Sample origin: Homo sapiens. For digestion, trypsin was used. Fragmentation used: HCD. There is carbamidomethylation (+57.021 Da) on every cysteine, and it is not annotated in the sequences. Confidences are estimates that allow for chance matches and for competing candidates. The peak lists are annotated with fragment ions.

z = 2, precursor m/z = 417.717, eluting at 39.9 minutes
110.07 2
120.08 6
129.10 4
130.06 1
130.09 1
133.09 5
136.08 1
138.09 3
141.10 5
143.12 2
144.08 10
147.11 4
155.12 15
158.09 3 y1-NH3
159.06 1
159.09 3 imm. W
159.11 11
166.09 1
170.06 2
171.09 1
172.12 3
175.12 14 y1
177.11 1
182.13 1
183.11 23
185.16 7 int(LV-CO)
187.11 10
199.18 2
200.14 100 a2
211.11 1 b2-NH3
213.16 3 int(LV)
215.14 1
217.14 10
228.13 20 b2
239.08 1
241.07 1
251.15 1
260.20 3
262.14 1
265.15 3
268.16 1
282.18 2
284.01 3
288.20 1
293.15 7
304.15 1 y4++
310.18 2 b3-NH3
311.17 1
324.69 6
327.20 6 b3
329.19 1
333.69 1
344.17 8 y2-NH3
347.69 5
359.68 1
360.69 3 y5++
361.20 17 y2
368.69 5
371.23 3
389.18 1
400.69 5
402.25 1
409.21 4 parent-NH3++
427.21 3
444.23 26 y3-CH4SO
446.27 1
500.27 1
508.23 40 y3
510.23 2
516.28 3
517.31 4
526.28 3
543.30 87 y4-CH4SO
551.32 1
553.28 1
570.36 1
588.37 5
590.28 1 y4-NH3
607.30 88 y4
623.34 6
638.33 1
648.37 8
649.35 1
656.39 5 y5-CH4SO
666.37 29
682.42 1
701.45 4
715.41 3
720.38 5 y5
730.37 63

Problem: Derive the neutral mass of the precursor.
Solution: M = (m/z − 1.00728) × 2 = 833.419 Da.

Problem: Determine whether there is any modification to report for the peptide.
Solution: Yes, record oxidation on M4.

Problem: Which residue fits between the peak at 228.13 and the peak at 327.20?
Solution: With a residue mass of 99.07, valine (V) matches the gap of 99.07.

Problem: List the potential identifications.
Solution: NLVM(+15.99)WR (confidence 98%)

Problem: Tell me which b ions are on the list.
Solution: b2 and b3.

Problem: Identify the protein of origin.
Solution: ER membrane protein complex subunit 9 (EMC9, Q9Y3B6), residues 146 to 151.

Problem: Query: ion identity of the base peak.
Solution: At m/z 200.14: a2, corresponding to the first 2 residues (NL), charge 1+, minus CO.